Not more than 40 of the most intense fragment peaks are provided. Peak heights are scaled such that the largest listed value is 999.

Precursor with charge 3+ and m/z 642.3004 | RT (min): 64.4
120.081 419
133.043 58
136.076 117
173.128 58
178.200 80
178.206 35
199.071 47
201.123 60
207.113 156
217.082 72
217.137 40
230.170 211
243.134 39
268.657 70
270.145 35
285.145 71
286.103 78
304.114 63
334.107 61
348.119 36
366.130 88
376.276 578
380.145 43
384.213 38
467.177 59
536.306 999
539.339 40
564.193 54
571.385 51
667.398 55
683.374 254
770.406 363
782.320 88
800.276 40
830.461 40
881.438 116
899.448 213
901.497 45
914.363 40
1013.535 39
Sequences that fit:
1. ISSEYSDMIESFC[Carbamidomethyl]K[TMT6plex] 0.99
Elemental formula: C80[13C]4H130N17[15N]O29S2
Calculated monoisotopic mass: 1923.8797 Da
Mass error: -0.2 ppm
Matched intensity: 84%
Bond coverage: 7 of 13
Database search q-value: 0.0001
Organism: Mus musculus
Stretches of unproven order: I1-S2, S3-D7, M8-I9
Peak assignments:
m/z 120.081: Imm-F
m/z 133.043: Imm-C(cam)
m/z 136.076: Imm-Y
m/z 173.128: a2
m/z 199.071: internal SE-H2O
m/z 201.123: b2
m/z 217.082: internal SE
m/z 230.170: intact tag
m/z 243.134: internal IE
m/z 268.657: y2^2
m/z 270.145: b3-H2O
m/z 286.103: internal SSE-H2O
m/z 304.114: internal SSE
m/z 334.107: internal SDM
m/z 348.119: internal YSD-H2O
m/z 366.130: internal YSD
m/z 376.276: y1
m/z 380.145: internal SEY
m/z 467.177: internal SSEY
m/z 536.306: y2
m/z 683.374: y3
m/z 770.406: y4
m/z 782.320: b7
m/z 881.438: y5-H2O
m/z 899.448: y5

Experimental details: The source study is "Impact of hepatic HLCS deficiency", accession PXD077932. Species sampled: Mus musculus. Sample details: run type: fraction series; material: liver; genotype: Hlcs floxed; time: 24 h fasted; tmt mix: eGFP-injected control and iCre-injected Hlcs liver knockout; fraction: 15. The enzyme used for digestion was trypsin. Instrument = Orbitrap Fusion Lumos; fragmentation = HCD.